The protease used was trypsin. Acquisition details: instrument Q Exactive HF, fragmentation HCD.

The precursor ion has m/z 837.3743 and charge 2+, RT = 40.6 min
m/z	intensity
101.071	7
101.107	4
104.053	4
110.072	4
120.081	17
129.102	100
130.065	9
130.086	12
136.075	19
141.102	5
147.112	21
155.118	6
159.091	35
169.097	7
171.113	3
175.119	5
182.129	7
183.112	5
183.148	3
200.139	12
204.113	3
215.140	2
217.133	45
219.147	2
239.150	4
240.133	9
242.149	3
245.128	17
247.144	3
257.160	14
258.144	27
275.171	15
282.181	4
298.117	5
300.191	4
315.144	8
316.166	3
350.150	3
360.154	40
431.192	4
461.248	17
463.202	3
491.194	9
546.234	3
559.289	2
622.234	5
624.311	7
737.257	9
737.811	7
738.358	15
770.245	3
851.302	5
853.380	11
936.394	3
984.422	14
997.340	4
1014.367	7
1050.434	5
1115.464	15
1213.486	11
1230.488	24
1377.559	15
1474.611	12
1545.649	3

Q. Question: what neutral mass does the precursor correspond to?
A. The value is 1672.734 Da, the product of (m/z − 1.00728) and 2.

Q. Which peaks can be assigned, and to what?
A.
101.071 Imm-Q
101.107 a1
104.053 Imm-M
120.081 Imm-F
129.102 y1-H2O
130.086 y1-NH3
136.075 Imm-Y
141.102 int. AP-CO
147.112 y1
159.091 Imm-W
169.097 int. AP
182.129 b2-H2O
183.112 b2-NH3
200.139 b2
217.133 int. PF-CO
245.128 int. PF
257.160 y2-H2O
258.144 y2-NH3
275.171 y2
315.144 int. WQ
316.166 int. APF
350.150 int. YW
360.154 int. PFD
431.192 int. APFD
461.248 y3
491.194 int. PFDM
559.289 b5
622.234 int. PFDMM
624.311 y4
737.257 int. PFDMMD
737.811 y11++
738.358 y5
853.380 y6
936.394 b8
984.422 y7
1050.434 b9
1115.464 y8
1230.488 y9
1377.559 y10
1474.611 y11
1545.649 y12

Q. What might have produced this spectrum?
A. KAPFDMMDNYWQK [99%]

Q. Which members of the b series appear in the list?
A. b2, b5, b8 and b9.

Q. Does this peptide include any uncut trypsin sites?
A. The chain stayed uncut after K1, which makes 1.

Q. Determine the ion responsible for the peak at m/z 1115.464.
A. The peak at m/z 1115.464 is the ion y8, which here means the last 8 residues (MMDNYWQK), charge 1+.